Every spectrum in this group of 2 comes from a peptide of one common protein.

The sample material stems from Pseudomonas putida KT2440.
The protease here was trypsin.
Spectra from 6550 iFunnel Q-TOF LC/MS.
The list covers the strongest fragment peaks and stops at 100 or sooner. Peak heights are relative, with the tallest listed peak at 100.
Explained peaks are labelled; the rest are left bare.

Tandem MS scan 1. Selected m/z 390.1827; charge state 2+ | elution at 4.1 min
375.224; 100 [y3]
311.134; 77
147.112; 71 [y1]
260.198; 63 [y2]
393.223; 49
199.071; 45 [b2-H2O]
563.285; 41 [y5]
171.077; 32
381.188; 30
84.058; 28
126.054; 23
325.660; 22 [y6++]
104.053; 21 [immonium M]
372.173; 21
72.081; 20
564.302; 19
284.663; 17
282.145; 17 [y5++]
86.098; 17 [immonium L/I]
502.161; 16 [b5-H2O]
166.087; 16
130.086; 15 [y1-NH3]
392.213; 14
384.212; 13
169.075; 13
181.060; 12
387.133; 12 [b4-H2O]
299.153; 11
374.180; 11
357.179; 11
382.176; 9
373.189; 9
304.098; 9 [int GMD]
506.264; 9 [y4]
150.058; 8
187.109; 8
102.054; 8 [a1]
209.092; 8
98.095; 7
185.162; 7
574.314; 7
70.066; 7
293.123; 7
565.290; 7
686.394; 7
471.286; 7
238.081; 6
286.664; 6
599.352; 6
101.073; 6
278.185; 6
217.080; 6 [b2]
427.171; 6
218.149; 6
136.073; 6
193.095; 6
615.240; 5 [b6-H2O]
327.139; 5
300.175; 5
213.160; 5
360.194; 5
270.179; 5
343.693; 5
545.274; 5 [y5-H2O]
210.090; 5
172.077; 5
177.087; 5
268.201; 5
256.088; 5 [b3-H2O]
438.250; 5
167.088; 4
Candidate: ESGMDLK (very high)

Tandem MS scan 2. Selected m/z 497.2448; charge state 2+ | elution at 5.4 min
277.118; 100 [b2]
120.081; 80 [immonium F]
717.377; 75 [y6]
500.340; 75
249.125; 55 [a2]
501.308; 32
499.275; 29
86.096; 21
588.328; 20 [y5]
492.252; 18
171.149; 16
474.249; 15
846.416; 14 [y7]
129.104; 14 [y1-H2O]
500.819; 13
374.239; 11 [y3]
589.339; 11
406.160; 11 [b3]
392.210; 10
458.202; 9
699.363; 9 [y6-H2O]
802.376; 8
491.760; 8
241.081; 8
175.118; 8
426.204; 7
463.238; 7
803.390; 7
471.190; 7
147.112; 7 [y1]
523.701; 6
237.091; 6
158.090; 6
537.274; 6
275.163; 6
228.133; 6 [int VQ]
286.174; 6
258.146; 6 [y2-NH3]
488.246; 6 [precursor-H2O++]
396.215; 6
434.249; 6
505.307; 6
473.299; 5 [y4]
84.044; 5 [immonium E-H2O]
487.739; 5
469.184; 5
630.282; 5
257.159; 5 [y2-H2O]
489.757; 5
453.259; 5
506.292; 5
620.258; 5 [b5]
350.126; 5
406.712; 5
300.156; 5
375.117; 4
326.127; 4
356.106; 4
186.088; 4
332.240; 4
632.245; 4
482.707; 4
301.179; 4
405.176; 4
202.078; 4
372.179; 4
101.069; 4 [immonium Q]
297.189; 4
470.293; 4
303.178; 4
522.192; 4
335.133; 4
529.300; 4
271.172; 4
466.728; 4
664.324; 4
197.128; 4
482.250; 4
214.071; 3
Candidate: FEEDVVQK (very high)

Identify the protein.
Chaperone protein DnaK (dnaK, Q88DU2).

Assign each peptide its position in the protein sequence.
FEEDVVQK (77-84), ESGMDLK (247-253).

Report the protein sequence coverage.
15 of 641 amino acid residues (2%).